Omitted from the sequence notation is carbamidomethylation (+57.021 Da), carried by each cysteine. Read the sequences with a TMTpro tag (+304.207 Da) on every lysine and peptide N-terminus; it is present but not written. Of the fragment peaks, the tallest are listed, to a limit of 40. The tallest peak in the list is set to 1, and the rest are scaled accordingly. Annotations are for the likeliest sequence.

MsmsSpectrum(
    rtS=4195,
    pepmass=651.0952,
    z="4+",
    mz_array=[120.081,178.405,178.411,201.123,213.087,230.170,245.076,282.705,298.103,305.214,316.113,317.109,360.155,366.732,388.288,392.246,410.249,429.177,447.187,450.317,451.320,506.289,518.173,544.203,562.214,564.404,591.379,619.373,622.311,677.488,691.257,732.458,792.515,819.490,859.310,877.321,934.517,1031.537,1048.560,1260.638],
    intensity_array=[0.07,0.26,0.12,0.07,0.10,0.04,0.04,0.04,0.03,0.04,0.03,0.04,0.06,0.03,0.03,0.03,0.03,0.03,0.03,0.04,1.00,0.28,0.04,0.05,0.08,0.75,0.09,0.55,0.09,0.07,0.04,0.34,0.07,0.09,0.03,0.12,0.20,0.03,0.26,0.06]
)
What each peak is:
mz,ion
451.32,y1 +K
564.40,y2 +I
282.71,y2^2
677.49,y3 +I
792.52,y4 +D
392.25,b1 +S
506.29,b2 +N
619.37,b3 +I
732.46,b4 +L
819.49,b5 +S
934.52,b6 +D
1048.56,b7 +N
1260.64,b9 +PD
1031.54,b7-NH3
591.38,a3
201.12,internal LS
213.09,internal PD
245.08,internal DE
298.10,internal DEA-H2O
316.11,internal DEA
317.11,internal SDN
360.16,internal PDF
447.19,internal PDFS
562.21,internal PDFSD
691.26,internal PDFSDE
120.08,Imm-F
305.21,intact tag
Possible sequences: {"SNILSDNPDFSDEADIIK": "99%"}
PTMs: only the fixed ones; Formula: C101[13C]14H183N23[15N]4O40; Calculated monoisotopic mass: 2600.3467 Da; Share of listed intensity explained: 83%; Backbone bonds with an ion: 12 of 17; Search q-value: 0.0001; Protein's organism: Homo sapiens; Residues whose order the peaks leave open: P8-D9, F10-A14

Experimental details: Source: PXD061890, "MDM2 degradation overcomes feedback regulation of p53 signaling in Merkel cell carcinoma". The sample analysed here came from Homo sapiens. Proteins were subjected to digestion with trypsin. Mass spectrometer Orbitrap Fusion Lumos, fragmentation HCD.